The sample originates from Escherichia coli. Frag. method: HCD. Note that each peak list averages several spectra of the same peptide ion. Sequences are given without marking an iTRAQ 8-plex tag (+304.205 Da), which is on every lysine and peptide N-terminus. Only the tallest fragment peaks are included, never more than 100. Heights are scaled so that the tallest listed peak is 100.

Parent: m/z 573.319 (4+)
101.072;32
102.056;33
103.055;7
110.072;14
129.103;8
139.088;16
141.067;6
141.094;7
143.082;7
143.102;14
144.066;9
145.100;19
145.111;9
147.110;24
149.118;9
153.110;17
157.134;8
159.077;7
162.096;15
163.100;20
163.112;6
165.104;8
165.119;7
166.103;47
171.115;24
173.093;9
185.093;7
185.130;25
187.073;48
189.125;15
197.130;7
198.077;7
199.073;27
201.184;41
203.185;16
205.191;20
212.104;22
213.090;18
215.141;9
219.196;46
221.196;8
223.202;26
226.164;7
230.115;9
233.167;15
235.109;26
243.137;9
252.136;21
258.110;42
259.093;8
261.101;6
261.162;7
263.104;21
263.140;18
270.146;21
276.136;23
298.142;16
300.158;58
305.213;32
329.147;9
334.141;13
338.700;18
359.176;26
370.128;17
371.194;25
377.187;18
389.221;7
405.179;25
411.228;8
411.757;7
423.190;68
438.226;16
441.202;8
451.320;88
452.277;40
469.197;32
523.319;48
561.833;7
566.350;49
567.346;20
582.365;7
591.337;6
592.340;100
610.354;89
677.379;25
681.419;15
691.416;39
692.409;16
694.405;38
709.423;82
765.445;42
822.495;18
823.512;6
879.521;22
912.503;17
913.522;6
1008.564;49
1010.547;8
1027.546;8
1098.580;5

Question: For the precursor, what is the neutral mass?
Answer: 2289.247 Da [(m/z − 1.00728) × 4].

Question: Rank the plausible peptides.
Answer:
  FASVLGEIAADFAQDK - very high, 99%

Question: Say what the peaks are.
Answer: 101.07 (imm(Q)); 102.06 (imm(E)); 226.16 (y1^2+); 258.11 (int. AAD); 300.16 (int. LGE); 305.21 (tag ion); 334.14 (int. ADF); 338.70 (y3-H2O^2+); 371.19 (int. GEIA); 405.18 (int. AADF); 451.32 (y1); 452.28 (b1); 523.32 (b2); 566.35 (y2); 567.35 (y2 M+1); 582.37 (a3); 592.34 (b3-H2O); 610.35 (b3); 677.38 (y3-NH3); 681.42 (a4); 691.42 (b4-H2O); 692.41 (b4-H2O M+1); 694.41 (y3); 709.42 (b4); 765.45 (y4); 822.50 (b5); 823.51 (b5 M+1); 879.52 (b6); 912.50 (y5); 1008.56 (b7); 1027.55 (y6); 1098.58 (y7)

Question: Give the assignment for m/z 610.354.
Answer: m/z 610.354 is identified as b3, representing the first 3 residues (FAS), charge 1+.

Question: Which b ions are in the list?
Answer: b1, b2, b3, b4, b5, b6 and b7.

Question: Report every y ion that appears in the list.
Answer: y1, y2, y3, y4, y5, y6 and y7.